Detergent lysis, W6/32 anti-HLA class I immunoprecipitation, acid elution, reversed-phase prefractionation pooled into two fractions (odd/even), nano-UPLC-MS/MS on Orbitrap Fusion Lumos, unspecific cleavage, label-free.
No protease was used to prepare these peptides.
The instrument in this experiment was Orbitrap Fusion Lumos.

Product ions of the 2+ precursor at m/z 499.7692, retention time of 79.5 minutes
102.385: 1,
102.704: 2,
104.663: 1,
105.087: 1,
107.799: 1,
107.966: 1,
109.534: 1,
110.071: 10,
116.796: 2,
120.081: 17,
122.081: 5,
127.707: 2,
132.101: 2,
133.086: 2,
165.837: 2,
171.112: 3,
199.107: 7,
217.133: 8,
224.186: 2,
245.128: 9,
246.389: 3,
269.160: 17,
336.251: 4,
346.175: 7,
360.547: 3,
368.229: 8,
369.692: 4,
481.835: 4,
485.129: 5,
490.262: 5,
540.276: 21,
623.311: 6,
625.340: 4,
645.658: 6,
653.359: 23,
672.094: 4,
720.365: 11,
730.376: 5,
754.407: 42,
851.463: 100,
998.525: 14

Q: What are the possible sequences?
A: FPTIGDVHL
Est. probability: 0.99

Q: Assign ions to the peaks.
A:
- 110.07: imm H
- 120.08: imm F
- 132.10: y1
- 171.11: internal-IG
- 199.11: internal-PT
- 217.13: a2
- 245.13: b2
- 269.16: y2
- 346.18: b3
- 368.23: y3
- 540.28: y5
- 653.36: y6
- 730.38: b7
- 754.41: y7
- 851.46: y8
- 998.53: precursor

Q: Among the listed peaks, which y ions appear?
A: y1, y2, y3, y5, y6, y7 and y8.

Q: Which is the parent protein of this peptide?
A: Histone-arginine methyltransferase CARM1 (CARM1, Q86X55), residues 286 to 294.

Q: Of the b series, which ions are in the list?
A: b2, b3 and b7.

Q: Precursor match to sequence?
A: The theoretical value, m/z 499.7689, yields a relative error of +0.6 ppm.